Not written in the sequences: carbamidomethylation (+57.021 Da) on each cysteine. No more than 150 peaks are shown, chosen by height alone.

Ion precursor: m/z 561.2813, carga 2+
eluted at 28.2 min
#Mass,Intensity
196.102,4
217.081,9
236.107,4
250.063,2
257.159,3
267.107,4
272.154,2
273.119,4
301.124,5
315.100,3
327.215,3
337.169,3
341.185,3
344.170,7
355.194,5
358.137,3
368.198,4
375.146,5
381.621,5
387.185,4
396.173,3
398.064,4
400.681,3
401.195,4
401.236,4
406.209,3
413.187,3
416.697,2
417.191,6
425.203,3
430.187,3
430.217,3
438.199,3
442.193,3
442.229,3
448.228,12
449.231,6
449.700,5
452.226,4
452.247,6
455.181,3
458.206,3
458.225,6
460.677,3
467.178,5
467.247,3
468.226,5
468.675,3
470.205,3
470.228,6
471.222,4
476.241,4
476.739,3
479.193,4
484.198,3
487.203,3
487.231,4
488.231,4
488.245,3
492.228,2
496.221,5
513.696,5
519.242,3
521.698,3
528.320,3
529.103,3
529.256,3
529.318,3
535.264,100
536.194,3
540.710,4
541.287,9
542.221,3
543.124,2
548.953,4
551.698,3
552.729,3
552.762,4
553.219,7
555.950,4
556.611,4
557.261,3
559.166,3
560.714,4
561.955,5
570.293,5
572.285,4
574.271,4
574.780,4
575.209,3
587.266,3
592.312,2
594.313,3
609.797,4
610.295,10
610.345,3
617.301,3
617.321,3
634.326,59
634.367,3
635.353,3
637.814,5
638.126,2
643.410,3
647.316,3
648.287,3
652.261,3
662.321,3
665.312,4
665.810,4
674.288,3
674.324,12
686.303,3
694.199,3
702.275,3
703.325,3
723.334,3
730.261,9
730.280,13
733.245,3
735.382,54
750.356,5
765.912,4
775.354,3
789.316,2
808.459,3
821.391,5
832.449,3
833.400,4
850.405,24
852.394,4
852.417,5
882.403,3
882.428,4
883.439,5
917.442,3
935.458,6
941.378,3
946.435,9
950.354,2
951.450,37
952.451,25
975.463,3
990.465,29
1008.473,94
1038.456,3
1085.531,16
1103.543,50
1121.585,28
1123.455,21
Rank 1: IGTDTVSSWR
Assignment confidence: 99%
Mods: none
Mass error: -2.9 ppm
Bond coverage: 7 of 9
Protein: Alpha-glucosidase (CCNA_00838, A0A0H3C6M8)
Organism: Caulobacter vibrioides
Observed mass: 1120.548 Da
Assigned peaks:
217.081 → int(TD)
344.170 → y(2)-NH3
368.198 → y(6)(2+)
387.185 → b(4)
416.697 → y(7)-H2O(2+)
417.191 → y(7)-NH3(2+)
430.217 → y(3)-H2O
448.228 → y(3)
449.231 → y(3) M+1
470.228 → b(5)-H2O
488.231 → b(5)
496.221 → y(9)-NH3(2+)
535.264 → y(4)
552.762 → p-NH3(2+)
617.301 → y(5)-NH3
634.326 → y(5)
674.324 → b(7)
735.382 → y(6)
850.405 → y(7)
951.450 → y(8)
952.451 → y(8) M+1
990.465 → y(9)-H2O
1008.473 → y(9)

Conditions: The specimen is from Caulobacter vibrioides NA1000. Sample details: strain: NA1000; material: whole cells. Peptides were generated by digestion with trypsin. The instrument used was timsTOF Pro.